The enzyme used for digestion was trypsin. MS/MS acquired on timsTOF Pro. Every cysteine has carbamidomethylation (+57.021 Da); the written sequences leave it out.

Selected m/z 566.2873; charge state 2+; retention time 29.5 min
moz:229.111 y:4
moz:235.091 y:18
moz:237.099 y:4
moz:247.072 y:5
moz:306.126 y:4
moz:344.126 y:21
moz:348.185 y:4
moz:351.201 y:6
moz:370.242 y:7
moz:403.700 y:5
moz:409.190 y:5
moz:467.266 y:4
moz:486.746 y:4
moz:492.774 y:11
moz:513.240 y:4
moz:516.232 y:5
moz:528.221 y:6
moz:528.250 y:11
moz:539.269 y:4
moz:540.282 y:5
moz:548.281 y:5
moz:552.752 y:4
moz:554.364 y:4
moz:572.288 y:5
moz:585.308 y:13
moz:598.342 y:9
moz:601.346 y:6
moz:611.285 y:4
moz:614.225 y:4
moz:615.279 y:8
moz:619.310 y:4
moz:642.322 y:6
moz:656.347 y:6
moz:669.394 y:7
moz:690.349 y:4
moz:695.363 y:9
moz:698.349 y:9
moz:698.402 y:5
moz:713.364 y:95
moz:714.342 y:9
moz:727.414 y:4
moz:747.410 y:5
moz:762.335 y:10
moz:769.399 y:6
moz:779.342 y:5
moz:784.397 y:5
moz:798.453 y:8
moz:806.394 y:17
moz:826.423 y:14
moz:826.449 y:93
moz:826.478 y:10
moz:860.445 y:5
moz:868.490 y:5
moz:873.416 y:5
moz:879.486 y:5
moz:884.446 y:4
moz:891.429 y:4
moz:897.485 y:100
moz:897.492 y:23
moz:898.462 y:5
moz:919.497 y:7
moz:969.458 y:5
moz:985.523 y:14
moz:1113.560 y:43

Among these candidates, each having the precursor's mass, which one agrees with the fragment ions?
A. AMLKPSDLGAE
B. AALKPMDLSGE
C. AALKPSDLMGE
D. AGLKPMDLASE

D = AGLKPMDLASE. Tally of matched b and y ions: 0 for A, 0 for B, 0 for C and 8 for D.

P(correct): 98%
Peak assignments:
- 235.091: y2
- 306.126: y3
- 344.126: int PMD
- 348.185: b7-H2O(2+)
- 370.242: b4
- 516.232: y5-H2O
- 528.250: int PMDLA
- 598.342: b6
- 615.279: int PMDLAS
- 695.363: b7-H2O
- 713.364: b7
- 762.335: y7
- 798.453: a8
- 826.449: b8
- 873.416: y8-NH3
- 879.486: b9-H2O
- 897.485: b9